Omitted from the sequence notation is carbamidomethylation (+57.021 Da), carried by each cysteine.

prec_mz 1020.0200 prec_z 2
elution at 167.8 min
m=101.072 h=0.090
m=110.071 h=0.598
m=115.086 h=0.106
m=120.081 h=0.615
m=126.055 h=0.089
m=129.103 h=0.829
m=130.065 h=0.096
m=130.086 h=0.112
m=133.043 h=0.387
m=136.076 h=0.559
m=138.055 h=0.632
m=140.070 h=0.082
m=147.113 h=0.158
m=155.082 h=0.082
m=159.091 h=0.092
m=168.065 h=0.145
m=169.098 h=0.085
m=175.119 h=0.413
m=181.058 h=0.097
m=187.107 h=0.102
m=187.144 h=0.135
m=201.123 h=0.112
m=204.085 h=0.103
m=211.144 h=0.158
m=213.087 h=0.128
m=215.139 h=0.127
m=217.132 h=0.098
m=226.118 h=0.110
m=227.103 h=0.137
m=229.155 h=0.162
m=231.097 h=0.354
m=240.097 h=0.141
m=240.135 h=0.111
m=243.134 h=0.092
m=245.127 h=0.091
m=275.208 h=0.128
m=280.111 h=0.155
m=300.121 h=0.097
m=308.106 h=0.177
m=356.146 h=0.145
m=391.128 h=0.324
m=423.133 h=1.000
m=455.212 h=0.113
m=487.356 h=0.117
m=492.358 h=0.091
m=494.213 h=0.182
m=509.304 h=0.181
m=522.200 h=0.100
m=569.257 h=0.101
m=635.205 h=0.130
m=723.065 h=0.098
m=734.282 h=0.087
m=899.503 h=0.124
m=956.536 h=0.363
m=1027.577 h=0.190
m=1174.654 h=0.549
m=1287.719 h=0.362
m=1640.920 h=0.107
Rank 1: TECFDVIFAGGPEEVLKK (0.90)
Precursor error: +8.5 ppm; Bonds covered: 10 of 17; Organism: Homo sapiens; Neutral mass: 2038.025 Da
Fragment ions: {"F immonium": 120.081, "y1-H2O": 129.103, "y1-NH3": 130.086, "C(cam) immonium": 133.043, "y1": 147.113, "b2-H2O": 213.087, "b2": 231.097, "y2": 275.208, "int(PEE)": 356.146, "b3": 391.128, "int(CFD)": 423.133, "int(PEEV)": 455.212, "y4": 487.356, "int(CFDV)": 522.200, "b5-H2O": 635.205, "b6-H2O": 734.282, "y8": 899.503, "y9": 956.536, "y10": 1027.577, "y11": 1174.654, "y12": 1287.719}

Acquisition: Source organism: Homo sapiens. Experimental condition: material: primary fibroblasts; treatment: interleukin 1-beta; extract: cytoplasmic fraction; method: Q Exactive, data-dependent, label-free. Which fragmentation method? HCD.